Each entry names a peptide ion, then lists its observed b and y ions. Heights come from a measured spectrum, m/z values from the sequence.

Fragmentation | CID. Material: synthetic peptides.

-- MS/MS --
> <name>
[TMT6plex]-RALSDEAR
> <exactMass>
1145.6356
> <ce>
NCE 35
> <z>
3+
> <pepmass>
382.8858
mz;rel_int;Annotation
175.119;80;y1
193.639;40;b1^2
229.158;50;b2^2
245.616;20;y4^2
246.156;500;y2
285.700;10;b3^2
289.132;10;y5^2
329.216;50;b4^2
345.674;30;y6^2
375.199;210;y3
386.729;380;b5^2
451.251;999;b6^2
457.308;10;b2
486.769;130;b7^2
490.226;90;y4
577.258;70;y5

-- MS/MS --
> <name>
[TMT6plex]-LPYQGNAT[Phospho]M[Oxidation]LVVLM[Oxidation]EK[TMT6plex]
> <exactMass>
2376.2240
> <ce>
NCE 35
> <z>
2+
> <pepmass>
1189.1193
mz;rel_int;Annotation
343.254;60;b1
376.276;60;y1
505.318;50;y2
603.370;50;b3
652.354;70;y3
702.858;40;y9^2
731.429;100;b4
765.438;110;y4
788.450;30;b5
795.398;20;y11^2
864.506;160;y5
887.938;30;y13^2
902.493;100;b6
963.575;70;y6
969.469;230;y14^2
973.530;90;b7
1017.996;240;y15^2
1076.659;999;y7
1154.544;30;b8
1223.694;90;y8
1414.664;30;b10
1475.745;10;y10
1513.732;70;b11
1589.788;10;y11
1612.801;50;b12
1646.810;40;y12
1725.885;30;b13
1872.920;40;b14
1937.932;50;y14

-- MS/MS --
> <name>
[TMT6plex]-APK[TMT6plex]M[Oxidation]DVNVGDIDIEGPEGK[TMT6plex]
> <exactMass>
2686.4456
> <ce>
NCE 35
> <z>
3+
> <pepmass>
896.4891
mz;rel_int;Annotation
301.207;77;b1
376.276;51;y1
433.297;205;y2
509.294;230;b5^2
558.828;26;b6^2
562.340;26;y3
615.849;102;b7^2
651.343;77;y10^2
659.393;435;y4
665.384;205;b8^2
693.894;77;b9^2
716.414;948;y5
751.408;999;b10^2
807.950;179;b11^2
845.457;487;y6
865.463;692;b12^2
922.005;230;b13^2
958.541;461;y7
986.527;922;b14^2
1015.037;435;b15^2
1017.580;51;b5
1073.568;282;y8
1116.649;26;b6
1128.085;154;b17^2
1156.596;51;b18^2
1186.652;333;y9
1194.130;179;y18^2
1230.692;26;b7
1301.679;51;y10
1358.700;154;y11
1457.769;26;y12
1670.880;102;y14

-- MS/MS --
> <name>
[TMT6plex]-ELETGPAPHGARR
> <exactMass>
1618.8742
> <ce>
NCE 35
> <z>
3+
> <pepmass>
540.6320
mz;rel_int;Annotation
175.119;214;y1
230.143;107;y4^2
298.672;36;y5^2
331.220;54;y2
347.199;250;y6^2
359.213;178;b1
382.717;36;y7^2
402.257;36;y3
431.244;107;y8^2
459.279;214;y4
472.297;196;b2
510.278;696;y10^2
574.800;71;y11^2
581.309;107;b9^2
596.338;71;y5
601.339;482;b3
609.819;107;b10^2
631.342;268;y12^2
645.338;107;b11^2
693.390;161;y6
702.387;196;b4
723.389;999;b12^2
759.409;357;b5
764.427;18;y7
856.461;36;b6
927.498;357;b7

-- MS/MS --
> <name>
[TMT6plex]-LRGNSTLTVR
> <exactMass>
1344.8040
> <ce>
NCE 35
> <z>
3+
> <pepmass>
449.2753
mz;rel_int;Annotation
175.119;500;y1
188.121;20;y3^2
244.663;10;y4^2
250.181;140;b2^2
274.187;80;y2
278.692;40;b3^2
335.714;100;b4^2
343.254;130;b1
375.235;480;y3
379.230;100;b5^2
424.235;30;y8^2
429.753;180;b6^2
486.295;480;b7^2
488.319;509;y4
499.355;30;b2
502.286;40;y9^2
536.819;999;b8^2
556.377;50;b3
586.353;729;b9^2
589.367;280;y5
670.420;10;b4
676.399;110;y6
790.442;30;y7
847.463;70;y8
858.500;20;b6
971.584;30;b7
1072.631;60;b8

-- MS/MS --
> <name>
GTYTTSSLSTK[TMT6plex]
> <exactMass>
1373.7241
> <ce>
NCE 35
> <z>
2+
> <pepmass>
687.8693
mz;rel_int;Annotation
376.276;528;y1
423.187;34;b4
426.255;11;y6^2
476.779;46;y7^2
477.323;448;y2
524.235;80;b5
527.303;80;y8^2
564.355;999;y3
608.835;207;y9^2
611.267;149;b6
659.359;80;y10^2
677.440;333;y4
698.299;34;b7
764.472;218;y5
811.383;321;b8
851.504;253;y6
898.415;149;b9
952.551;172;y7
999.463;138;b10
1053.599;46;y8
1216.662;34;y9